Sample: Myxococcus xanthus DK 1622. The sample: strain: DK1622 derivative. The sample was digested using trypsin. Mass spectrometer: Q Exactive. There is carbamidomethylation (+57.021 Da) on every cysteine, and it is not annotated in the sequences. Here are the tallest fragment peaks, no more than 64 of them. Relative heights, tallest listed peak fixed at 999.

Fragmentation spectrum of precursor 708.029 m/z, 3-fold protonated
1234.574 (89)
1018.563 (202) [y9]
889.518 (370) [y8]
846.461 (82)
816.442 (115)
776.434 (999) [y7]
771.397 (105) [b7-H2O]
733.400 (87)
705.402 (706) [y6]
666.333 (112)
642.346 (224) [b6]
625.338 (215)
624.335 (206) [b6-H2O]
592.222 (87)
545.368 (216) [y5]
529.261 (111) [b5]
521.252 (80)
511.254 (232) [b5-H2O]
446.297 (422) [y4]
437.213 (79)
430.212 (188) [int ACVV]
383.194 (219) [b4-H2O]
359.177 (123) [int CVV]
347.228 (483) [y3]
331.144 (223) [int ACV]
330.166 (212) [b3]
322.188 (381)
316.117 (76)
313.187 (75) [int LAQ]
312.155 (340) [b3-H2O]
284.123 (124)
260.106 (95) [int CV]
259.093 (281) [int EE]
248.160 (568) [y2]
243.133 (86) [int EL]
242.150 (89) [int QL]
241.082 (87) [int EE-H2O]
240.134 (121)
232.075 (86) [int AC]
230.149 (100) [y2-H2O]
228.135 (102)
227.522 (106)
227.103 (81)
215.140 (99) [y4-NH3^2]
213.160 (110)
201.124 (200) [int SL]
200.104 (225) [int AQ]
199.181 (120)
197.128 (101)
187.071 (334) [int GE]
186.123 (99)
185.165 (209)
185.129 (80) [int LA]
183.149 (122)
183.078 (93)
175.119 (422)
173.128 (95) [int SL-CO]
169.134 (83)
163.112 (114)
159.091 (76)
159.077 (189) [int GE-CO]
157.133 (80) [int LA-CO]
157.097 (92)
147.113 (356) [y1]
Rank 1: ESLAQLFGEEELACVVVTK (confidence 99%)
Chemical formula: C93H152N22O32S
Explained intensity: 71%
Bond coverage: 12 of 18
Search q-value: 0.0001
From protein: HPr kinase/phosphorylase (hprK, Q1CY36)
Protein positions: 77-95
Observed mass: 2121.065 Da